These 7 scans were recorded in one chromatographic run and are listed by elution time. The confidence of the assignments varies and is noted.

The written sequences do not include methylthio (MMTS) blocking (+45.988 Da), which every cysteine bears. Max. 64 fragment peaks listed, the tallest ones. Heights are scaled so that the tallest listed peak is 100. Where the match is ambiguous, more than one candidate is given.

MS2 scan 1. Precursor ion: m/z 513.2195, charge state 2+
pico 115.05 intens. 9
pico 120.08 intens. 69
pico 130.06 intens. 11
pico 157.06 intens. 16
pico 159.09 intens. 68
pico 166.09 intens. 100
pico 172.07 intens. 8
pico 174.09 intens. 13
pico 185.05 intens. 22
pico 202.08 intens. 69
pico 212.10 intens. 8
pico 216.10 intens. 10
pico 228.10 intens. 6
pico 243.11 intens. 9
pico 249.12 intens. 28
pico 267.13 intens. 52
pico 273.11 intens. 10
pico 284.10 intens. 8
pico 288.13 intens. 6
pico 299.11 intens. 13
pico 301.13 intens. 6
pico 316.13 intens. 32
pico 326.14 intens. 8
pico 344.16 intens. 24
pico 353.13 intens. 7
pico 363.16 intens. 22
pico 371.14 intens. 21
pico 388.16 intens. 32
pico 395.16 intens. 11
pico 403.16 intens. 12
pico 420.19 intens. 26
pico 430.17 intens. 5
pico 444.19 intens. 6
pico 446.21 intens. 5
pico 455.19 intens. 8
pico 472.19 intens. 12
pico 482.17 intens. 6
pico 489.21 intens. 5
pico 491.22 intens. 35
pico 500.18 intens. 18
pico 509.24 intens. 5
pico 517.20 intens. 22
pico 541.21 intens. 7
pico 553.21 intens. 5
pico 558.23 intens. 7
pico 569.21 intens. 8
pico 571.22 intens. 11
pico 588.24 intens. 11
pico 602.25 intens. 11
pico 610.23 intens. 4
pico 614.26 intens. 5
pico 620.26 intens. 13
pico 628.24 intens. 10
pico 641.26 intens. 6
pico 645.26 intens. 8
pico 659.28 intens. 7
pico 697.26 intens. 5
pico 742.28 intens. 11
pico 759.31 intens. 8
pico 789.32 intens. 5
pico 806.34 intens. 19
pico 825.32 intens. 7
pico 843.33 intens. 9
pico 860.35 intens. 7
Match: SNWEAGNTF
Conf.: near certain
Assignments:
pico 115.05 intens. 9 unknown
pico 120.08 intens. 69 imm F
pico 130.06 intens. 11 unknown
pico 157.06 intens. 16 unknown
pico 159.09 intens. 68 imm W
pico 166.09 intens. 100 y1
pico 172.07 intens. 8 int. GN
pico 174.09 intens. 13 a2
pico 185.05 intens. 22 b2-NH3
pico 202.08 intens. 69 b2
pico 212.10 intens. 8 unknown
pico 216.10 intens. 10 int. NT
pico 228.10 intens. 6 unknown
pico 243.11 intens. 9 int. AGN
pico 249.12 intens. 28 y2-H2O
pico 267.13 intens. 52 y2
pico 273.11 intens. 10 unknown
pico 284.10 intens. 8 unknown
pico 288.13 intens. 6 unknown
pico 299.11 intens. 13 unknown
pico 301.13 intens. 6 int. NW
pico 316.13 intens. 32 unknown
pico 326.14 intens. 8 unknown
pico 344.16 intens. 24 int. AGNT
pico 353.13 intens. 7 unknown
pico 363.16 intens. 22 y3-H2O
pico 371.14 intens. 21 b3-NH3
pico 388.16 intens. 32 b3
pico 395.16 intens. 11 unknown
pico 403.16 intens. 12 unknown
pico 420.19 intens. 26 y4-H2O
pico 430.17 intens. 5 int. NWE
pico 444.19 intens. 6 int. WEAG
pico 446.21 intens. 5 unknown
pico 455.19 intens. 8 unknown
pico 472.19 intens. 12 unknown
pico 482.17 intens. 6 unknown
pico 489.21 intens. 5 a4
pico 491.22 intens. 35 y5-H2O
pico 500.18 intens. 18 b4-NH3
pico 509.24 intens. 5 y5
pico 517.20 intens. 22 b4
pico 541.21 intens. 7 unknown
pico 553.21 intens. 5 unknown
pico 558.23 intens. 7 unknown
pico 569.21 intens. 8 unknown
pico 571.22 intens. 11 b5-NH3
pico 588.24 intens. 11 b5
pico 602.25 intens. 11 unknown
pico 610.23 intens. 4 unknown
pico 614.26 intens. 5 unknown
pico 620.26 intens. 13 y6-H2O
pico 628.24 intens. 10 b6-NH3
pico 641.26 intens. 6 unknown
pico 645.26 intens. 8 b6
pico 659.28 intens. 7 unknown
pico 697.26 intens. 5 unknown
pico 742.28 intens. 11 b7-NH3
pico 759.31 intens. 8 b7
pico 789.32 intens. 5 unknown
pico 806.34 intens. 19 y7-H2O
pico 825.32 intens. 7 unknown
pico 843.33 intens. 9 b8-NH3
pico 860.35 intens. 7 b8

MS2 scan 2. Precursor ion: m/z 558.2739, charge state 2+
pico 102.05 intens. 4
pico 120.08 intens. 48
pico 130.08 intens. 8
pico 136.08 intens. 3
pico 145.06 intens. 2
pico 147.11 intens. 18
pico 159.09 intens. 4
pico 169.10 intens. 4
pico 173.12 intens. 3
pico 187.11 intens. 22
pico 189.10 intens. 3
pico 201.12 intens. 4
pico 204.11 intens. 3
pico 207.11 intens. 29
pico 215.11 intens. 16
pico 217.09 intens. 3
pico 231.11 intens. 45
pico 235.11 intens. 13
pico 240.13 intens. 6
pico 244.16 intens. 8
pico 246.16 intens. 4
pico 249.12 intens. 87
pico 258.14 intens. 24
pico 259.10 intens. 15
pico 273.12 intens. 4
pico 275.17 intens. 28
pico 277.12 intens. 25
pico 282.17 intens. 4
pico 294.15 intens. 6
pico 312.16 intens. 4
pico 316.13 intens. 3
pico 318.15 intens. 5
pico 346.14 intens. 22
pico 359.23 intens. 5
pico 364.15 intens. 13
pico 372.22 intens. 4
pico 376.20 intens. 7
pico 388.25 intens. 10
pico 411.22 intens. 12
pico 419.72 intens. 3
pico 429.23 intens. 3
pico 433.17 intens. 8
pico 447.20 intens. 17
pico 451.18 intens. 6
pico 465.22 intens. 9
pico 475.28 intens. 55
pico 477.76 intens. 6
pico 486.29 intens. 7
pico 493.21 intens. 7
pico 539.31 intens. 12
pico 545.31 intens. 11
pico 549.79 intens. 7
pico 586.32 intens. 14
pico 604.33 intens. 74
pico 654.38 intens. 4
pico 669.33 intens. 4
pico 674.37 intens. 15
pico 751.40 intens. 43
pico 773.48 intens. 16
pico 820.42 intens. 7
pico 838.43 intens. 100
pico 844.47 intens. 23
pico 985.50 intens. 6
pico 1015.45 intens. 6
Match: EFSFESIQK at M+1
Conf.: near certain
Assignments:
pico 102.05 intens. 4 unknown
pico 120.08 intens. 48 imm F
pico 130.08 intens. 8 unknown
pico 136.08 intens. 3 unknown
pico 145.06 intens. 2 unknown
pico 147.11 intens. 18 y1
pico 159.09 intens. 4 unknown
pico 169.10 intens. 4 unknown
pico 173.12 intens. 3 unknown
pico 187.11 intens. 22 unknown
pico 189.10 intens. 3 unknown
pico 201.12 intens. 4 unknown
pico 204.11 intens. 3 unknown
pico 207.11 intens. 29 int. FS-CO
pico 215.11 intens. 16 unknown
pico 217.09 intens. 3 unknown
pico 231.11 intens. 45 unknown
pico 235.11 intens. 13 int. FS
pico 240.13 intens. 6 unknown
pico 244.16 intens. 8 unknown
pico 246.16 intens. 4 unknown
pico 249.12 intens. 87 a2
pico 258.14 intens. 24 y2-NH3
pico 259.10 intens. 15 unknown
pico 273.12 intens. 4 unknown
pico 275.17 intens. 28 y2
pico 277.12 intens. 25 b2
pico 282.17 intens. 4 unknown
pico 294.15 intens. 6 unknown
pico 312.16 intens. 4 unknown
pico 316.13 intens. 3 unknown
pico 318.15 intens. 5 unknown
pico 346.14 intens. 22 b3-H2O
pico 359.23 intens. 5 unknown
pico 364.15 intens. 13 b3
pico 372.22 intens. 4 unknown
pico 376.20 intens. 7 y6++
pico 388.25 intens. 10 y3
pico 411.22 intens. 12 unknown
pico 419.72 intens. 3 y7++
pico 429.23 intens. 3 unknown
pico 433.17 intens. 8 unknown
pico 447.20 intens. 17 unknown
pico 451.18 intens. 6 int. SFES
pico 465.22 intens. 9 unknown
pico 475.28 intens. 55 y4
pico 477.76 intens. 6 unknown
pico 486.29 intens. 7 unknown
pico 493.21 intens. 7 b4-H2O
pico 539.31 intens. 12 unknown
pico 545.31 intens. 11 unknown
pico 549.79 intens. 7 unknown
pico 586.32 intens. 14 y5-H2O
pico 604.33 intens. 74 y5
pico 654.38 intens. 4 unknown
pico 669.33 intens. 4 unknown
pico 674.37 intens. 15 unknown
pico 751.40 intens. 43 y6
pico 773.48 intens. 16 unknown
pico 820.42 intens. 7 y7-H2O
pico 838.43 intens. 100 y7
pico 844.47 intens. 23 unknown
pico 985.50 intens. 6 y8
pico 1015.45 intens. 6 unknown

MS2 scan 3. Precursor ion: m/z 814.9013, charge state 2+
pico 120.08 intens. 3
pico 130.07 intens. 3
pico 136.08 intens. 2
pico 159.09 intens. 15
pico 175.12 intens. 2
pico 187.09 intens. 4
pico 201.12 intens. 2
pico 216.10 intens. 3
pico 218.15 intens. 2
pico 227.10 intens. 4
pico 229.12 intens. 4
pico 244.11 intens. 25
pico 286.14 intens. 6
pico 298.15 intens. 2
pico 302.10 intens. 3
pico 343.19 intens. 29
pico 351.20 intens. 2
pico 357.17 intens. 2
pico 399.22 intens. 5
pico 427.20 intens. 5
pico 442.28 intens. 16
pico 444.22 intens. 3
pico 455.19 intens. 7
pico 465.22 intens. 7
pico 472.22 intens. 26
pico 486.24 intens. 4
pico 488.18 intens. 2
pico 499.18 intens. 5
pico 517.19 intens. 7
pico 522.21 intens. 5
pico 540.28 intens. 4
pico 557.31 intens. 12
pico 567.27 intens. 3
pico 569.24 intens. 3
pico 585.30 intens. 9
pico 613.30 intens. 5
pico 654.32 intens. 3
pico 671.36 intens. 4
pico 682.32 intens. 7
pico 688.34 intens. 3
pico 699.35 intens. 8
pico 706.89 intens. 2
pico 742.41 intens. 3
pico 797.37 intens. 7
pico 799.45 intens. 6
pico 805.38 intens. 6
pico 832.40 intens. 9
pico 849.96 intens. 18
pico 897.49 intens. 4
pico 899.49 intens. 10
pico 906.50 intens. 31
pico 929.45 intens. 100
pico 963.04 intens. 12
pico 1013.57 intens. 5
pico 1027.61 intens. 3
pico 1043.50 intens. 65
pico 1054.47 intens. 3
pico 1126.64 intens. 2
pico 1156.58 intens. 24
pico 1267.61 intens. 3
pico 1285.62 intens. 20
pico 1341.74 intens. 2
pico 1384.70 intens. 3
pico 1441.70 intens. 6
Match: unknown

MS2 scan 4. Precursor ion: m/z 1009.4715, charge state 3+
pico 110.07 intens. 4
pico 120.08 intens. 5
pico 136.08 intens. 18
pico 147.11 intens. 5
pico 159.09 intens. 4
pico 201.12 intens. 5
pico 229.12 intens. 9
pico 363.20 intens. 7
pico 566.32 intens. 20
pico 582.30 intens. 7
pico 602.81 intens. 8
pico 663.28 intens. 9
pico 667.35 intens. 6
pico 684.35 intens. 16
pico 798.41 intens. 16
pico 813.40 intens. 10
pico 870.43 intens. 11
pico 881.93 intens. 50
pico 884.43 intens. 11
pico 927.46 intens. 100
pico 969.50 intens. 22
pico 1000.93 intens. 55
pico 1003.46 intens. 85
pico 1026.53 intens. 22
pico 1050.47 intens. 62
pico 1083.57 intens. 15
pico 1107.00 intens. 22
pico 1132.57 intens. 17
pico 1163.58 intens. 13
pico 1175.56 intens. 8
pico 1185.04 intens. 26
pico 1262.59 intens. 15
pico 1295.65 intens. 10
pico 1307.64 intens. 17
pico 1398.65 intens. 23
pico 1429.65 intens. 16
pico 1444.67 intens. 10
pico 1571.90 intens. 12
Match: RVEAEDLGVYYCFQGSHVPYTFGGGTK
Conf.: very likely
Assignments:
pico 110.07 intens. 4 imm H
pico 120.08 intens. 5 b2-NH3++
pico 136.08 intens. 18 imm Y
pico 147.11 intens. 5 y1
pico 159.09 intens. 4 unknown
pico 201.12 intens. 5 int. VE-CO
pico 229.12 intens. 9 int. VE
pico 363.20 intens. 7 unknown
pico 566.32 intens. 20 unknown
pico 582.30 intens. 7 y11++
pico 602.81 intens. 8 unknown
pico 663.28 intens. 9 unknown
pico 667.35 intens. 6 y7
pico 684.35 intens. 16 unknown
pico 798.41 intens. 16 unknown
pico 813.40 intens. 10 b7
pico 870.43 intens. 11 b8
pico 881.93 intens. 50 unknown
pico 884.43 intens. 11 unknown
pico 927.46 intens. 100 y9
pico 969.50 intens. 22 b9
pico 1000.93 intens. 55 b17++
pico 1003.46 intens. 85 prec-H2O+++
pico 1026.53 intens. 22 y10
pico 1050.47 intens. 62 b18++
pico 1083.57 intens. 15 unknown
pico 1107.00 intens. 22 unknown
pico 1132.57 intens. 17 b10
pico 1163.58 intens. 13 y11
pico 1175.56 intens. 8 unknown
pico 1185.04 intens. 26 unknown
pico 1262.59 intens. 15 unknown
pico 1295.65 intens. 10 b11
pico 1307.64 intens. 17 y13
pico 1398.65 intens. 23 unknown
pico 1429.65 intens. 16 unknown
pico 1444.67 intens. 10 unknown
pico 1571.90 intens. 12 unknown

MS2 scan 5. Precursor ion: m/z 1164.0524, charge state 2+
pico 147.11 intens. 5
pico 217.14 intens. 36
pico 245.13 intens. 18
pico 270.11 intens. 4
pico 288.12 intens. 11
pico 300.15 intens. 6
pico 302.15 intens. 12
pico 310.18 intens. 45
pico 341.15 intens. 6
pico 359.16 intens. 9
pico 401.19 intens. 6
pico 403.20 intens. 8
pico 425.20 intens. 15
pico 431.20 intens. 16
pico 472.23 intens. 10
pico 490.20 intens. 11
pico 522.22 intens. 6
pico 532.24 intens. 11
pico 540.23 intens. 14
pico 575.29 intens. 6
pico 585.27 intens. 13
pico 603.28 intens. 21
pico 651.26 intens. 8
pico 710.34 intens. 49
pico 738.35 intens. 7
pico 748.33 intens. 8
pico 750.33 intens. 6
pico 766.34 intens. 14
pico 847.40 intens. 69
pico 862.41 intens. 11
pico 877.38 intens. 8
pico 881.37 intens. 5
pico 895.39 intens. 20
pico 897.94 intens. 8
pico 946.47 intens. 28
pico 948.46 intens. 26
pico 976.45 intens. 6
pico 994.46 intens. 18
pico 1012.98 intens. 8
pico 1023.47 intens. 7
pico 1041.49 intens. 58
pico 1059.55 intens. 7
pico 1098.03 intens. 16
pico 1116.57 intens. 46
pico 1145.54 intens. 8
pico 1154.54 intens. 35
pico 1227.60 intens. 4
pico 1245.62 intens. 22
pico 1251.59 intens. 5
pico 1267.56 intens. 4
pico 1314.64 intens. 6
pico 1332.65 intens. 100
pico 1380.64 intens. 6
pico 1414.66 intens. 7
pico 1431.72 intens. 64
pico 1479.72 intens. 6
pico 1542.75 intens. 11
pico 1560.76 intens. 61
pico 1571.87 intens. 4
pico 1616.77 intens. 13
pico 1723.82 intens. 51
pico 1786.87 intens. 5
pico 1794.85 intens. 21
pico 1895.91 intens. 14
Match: MIGETAYEVSEGLVHGLDDYK at M+1
Conf.: near certain
Assignments:
pico 147.11 intens. 5 y1
pico 217.14 intens. 36 a2
pico 245.13 intens. 18 b2
pico 270.11 intens. 4 int. GET-H2O
pico 288.12 intens. 11 int. GET
pico 300.15 intens. 6 int. IGE
pico 302.15 intens. 12 b3
pico 310.18 intens. 45 y2
pico 341.15 intens. 6 unknown
pico 359.16 intens. 9 int. GETA
pico 401.19 intens. 6 unknown
pico 403.20 intens. 8 a4
pico 425.20 intens. 15 y3
pico 431.20 intens. 16 b4
pico 472.23 intens. 10 unknown
pico 490.20 intens. 11 unknown
pico 522.22 intens. 6 y4-H2O
pico 532.24 intens. 11 b5
pico 540.23 intens. 14 y4
pico 575.29 intens. 6 a6
pico 585.27 intens. 13 b6-H2O
pico 603.28 intens. 21 b6
pico 651.26 intens. 8 unknown
pico 710.34 intens. 49 y6
pico 738.35 intens. 7 a7
pico 748.33 intens. 8 b7-H2O
pico 750.33 intens. 6 unknown
pico 766.34 intens. 14 b7
pico 847.40 intens. 69 y7
pico 862.41 intens. 11 y15++
pico 877.38 intens. 8 b8-H2O
pico 881.37 intens. 5 unknown
pico 895.39 intens. 20 b8
pico 897.94 intens. 8 y16++
pico 946.47 intens. 28 y8
pico 948.46 intens. 26 y17++
pico 976.45 intens. 6 b9-H2O
pico 994.46 intens. 18 b9
pico 1012.98 intens. 8 y18++
pico 1023.47 intens. 7 unknown
pico 1041.49 intens. 58 y19++
pico 1059.55 intens. 7 y9
pico 1098.03 intens. 16 y20++
pico 1116.57 intens. 46 y10
pico 1145.54 intens. 8 unknown
pico 1154.54 intens. 35 prec-H2O++
pico 1227.60 intens. 4 y11-H2O
pico 1245.62 intens. 22 y11
pico 1251.59 intens. 5 unknown
pico 1267.56 intens. 4 b12
pico 1314.64 intens. 6 y12-H2O
pico 1332.65 intens. 100 y12
pico 1380.64 intens. 6 b13
pico 1414.66 intens. 7 unknown
pico 1431.72 intens. 64 y13
pico 1479.72 intens. 6 b14
pico 1542.75 intens. 11 y14-H2O
pico 1560.76 intens. 61 y14
pico 1571.87 intens. 4 unknown
pico 1616.77 intens. 13 b15
pico 1723.82 intens. 51 y15
pico 1786.87 intens. 5 b17
pico 1794.85 intens. 21 y16
pico 1895.91 intens. 14 y17

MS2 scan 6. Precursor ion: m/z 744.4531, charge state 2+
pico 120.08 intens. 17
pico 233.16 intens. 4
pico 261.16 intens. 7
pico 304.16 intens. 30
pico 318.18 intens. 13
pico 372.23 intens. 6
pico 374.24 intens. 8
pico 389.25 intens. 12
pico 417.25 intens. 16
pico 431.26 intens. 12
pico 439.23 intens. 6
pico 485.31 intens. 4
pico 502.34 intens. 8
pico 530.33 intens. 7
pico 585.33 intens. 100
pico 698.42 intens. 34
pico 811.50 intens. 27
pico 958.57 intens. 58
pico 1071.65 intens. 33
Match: VGFLLFLLPGQK[Formyl]K
Conf.: very likely
Assignments:
pico 120.08 intens. 17 imm F
pico 233.16 intens. 4 int. FL-CO
pico 261.16 intens. 7 int. FL
pico 304.16 intens. 30 b3
pico 318.18 intens. 13 int. GFL
pico 372.23 intens. 6 unknown
pico 374.24 intens. 8 int. FLL
pico 389.25 intens. 12 a4
pico 417.25 intens. 16 b4
pico 431.26 intens. 12 y3
pico 439.23 intens. 6 int. PGQK[Formyl]
pico 485.31 intens. 4 unknown
pico 502.34 intens. 8 a5
pico 530.33 intens. 7 b5
pico 585.33 intens. 100 y5
pico 698.42 intens. 34 y6
pico 811.50 intens. 27 y7
pico 958.57 intens. 58 y8
pico 1071.65 intens. 33 y9

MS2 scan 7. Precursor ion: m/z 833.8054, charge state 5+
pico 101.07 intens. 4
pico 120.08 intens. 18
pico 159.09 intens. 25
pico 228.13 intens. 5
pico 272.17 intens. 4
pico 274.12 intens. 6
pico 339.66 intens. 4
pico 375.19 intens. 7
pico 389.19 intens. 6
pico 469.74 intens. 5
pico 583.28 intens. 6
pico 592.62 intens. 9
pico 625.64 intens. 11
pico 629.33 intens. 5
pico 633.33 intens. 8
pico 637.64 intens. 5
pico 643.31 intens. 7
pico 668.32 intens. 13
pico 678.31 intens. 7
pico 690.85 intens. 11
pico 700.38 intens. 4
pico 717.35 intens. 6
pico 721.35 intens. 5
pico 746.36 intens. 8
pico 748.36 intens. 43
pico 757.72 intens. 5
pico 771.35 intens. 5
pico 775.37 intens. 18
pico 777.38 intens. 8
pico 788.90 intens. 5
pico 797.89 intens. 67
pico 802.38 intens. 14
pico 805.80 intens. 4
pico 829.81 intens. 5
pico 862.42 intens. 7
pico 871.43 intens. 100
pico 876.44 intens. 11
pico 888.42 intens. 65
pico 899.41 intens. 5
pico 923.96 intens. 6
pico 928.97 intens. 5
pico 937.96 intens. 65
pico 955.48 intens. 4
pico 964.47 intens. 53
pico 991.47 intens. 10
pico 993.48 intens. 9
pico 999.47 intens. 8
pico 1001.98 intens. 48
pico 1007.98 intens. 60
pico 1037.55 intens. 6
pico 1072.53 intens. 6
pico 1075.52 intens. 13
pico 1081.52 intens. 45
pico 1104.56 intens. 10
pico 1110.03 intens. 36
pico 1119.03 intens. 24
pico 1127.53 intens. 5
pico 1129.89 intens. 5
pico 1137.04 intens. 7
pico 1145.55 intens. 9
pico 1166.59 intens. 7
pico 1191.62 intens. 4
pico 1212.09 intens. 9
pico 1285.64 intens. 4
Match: unknown

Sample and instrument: Digestion protease: trypsin. The instrument in this experiment was LTQ Orbitrap Elite.